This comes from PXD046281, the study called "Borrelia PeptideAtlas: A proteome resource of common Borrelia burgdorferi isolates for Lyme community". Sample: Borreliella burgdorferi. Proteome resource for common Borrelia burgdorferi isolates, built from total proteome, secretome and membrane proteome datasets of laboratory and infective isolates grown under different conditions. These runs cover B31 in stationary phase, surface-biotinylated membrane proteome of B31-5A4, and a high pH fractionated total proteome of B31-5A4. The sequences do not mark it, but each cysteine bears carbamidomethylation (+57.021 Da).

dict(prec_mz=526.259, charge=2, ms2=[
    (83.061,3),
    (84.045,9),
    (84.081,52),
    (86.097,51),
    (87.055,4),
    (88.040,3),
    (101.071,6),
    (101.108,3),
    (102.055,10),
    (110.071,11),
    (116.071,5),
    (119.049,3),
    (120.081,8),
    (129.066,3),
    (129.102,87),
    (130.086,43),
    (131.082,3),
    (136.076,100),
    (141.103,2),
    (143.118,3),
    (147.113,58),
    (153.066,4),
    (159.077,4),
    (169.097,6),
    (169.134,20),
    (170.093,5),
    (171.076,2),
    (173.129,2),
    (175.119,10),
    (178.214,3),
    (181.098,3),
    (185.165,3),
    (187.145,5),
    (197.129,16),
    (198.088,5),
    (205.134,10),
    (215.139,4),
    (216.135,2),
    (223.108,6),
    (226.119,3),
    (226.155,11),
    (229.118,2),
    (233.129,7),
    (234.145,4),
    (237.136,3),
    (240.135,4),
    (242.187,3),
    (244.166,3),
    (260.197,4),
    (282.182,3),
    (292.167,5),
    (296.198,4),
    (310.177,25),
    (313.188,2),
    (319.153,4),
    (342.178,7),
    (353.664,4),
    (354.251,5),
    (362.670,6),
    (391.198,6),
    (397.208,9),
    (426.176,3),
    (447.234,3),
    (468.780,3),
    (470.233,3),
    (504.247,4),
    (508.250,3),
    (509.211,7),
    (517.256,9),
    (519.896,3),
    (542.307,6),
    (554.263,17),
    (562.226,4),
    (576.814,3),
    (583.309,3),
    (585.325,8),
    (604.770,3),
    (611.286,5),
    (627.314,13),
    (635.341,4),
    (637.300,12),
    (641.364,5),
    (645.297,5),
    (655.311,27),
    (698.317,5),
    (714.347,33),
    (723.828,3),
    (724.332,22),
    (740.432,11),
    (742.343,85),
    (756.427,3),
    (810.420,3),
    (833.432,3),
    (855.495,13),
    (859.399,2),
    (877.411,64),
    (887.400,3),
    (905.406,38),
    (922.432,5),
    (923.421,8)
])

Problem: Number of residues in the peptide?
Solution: 7 residues.

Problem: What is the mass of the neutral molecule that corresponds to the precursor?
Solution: Evaluating 2 × (m/z − 1.00728) gives 1050.503 Da.

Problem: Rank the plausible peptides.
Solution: KEKY(+79.97)LYK, probability 90%

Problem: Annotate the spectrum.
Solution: immonium Y = 136.076 | y1-H2O = 129.102 | b5 = 742.343 | a6 = 877.411 | y1 = 147.113 | immonium K-NH3 = 84.081 | immonium L/I = 86.097 | y1-NH3 = 130.086 | b6 = 905.406 | a5 = 714.347 | y2 = 310.177 | b5-H2O = 724.332 | immonium E = 102.055 | immonium E-H2O = 84.045 | prec-H2O++ = 517.256 | y6 = 923.421 | b5-H2O++ = 362.670 | y2-H2O = 292.167 | b2-H2O = 240.135 | a1 = 101.108 | b6-H2O = 887.400

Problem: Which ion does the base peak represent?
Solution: The ion at m/z 136.076 is immonium Y, corresponding to the immonium ion of tyrosine.